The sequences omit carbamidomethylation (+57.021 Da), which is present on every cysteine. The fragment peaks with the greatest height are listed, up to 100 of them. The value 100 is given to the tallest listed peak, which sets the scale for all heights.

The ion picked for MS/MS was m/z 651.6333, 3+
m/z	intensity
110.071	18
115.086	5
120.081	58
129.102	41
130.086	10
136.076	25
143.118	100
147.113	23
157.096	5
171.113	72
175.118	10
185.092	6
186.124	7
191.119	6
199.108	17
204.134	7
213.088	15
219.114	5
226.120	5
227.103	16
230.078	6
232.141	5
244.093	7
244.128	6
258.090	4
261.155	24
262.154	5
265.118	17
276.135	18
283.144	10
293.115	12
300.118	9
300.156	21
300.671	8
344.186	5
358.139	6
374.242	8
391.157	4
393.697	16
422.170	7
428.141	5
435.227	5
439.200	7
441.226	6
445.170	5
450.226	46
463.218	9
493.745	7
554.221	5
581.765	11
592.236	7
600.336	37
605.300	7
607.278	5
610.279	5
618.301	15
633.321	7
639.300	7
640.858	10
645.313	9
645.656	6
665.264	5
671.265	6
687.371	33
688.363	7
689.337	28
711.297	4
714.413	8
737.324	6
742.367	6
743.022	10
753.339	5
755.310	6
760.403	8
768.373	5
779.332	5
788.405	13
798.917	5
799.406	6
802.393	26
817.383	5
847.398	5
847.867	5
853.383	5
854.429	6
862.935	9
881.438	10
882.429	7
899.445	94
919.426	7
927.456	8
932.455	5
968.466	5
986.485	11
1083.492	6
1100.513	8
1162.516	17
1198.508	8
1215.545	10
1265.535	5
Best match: AVEYFQDNSPDSPELNK, probability 0.99
Matched intensity: 69%
Bond coverage: 14 of 16
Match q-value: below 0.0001
Measured neutral mass: 1951.878 Da
Annotated peaks: y_1 147.113, y_2 261.155, y_3 374.242, y_5 600.336, y_5(2+) 300.671, y_6 687.371, y_6(2+) 344.186, y_7 802.393, y_8 899.445, y_8(2+) 450.226, y_9 986.485, y_9(2+) 493.745, y_10 1100.513, y_11 1215.545, b_2 171.113, b_3 300.156, b_4 463.218, b_5 610.279, b_7 853.383, y_1-H2O 129.102, y_1-NH3 130.086, y_2-NH3 244.128, y_8-H2O 881.438, y_8-NH3 882.429, y_8-H2O(2+) 441.226, y_9-H2O 968.466, y_10-NH3 1083.492, y_11-NH3 1198.508, y_13-NH3(2+) 737.324, a_2 143.118, a_4 435.227, int. SP-CO 157.096, int. SP 185.092, int. PE-CO 199.108, int. PD 213.088, int. PE 227.103, int. DN 230.078, int. QD 244.093, int. EY-CO 265.118, int. FQ 276.135, int. EY 293.115, int. SPD 300.118, int. YFQ 439.200, int. QDNS 445.170, int. YFQD 554.221, int. PDSPEL 639.300, immonium F 120.081, immonium Y 136.076
Probable co-eluting peptide: RAGAFDAVPCYHWSAGGK/3 at m/z 650.64, with y_2 204.134, y_6 605.300, b_6 618.301, b_7 689.337, y_7 742.367, b_8 788.405, y_10 1162.516

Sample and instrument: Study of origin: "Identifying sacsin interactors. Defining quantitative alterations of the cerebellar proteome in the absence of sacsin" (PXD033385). The study covers Homo sapiens and Mus musculus. Sample details: strain: C57BL/6; material: cerebellum; genotype: wild type; extract: whole tissue lysate (8 M urea); method: Orbitrap Exploris 480. For digestion, trypsin was used. Method used for fragmentation: HCD.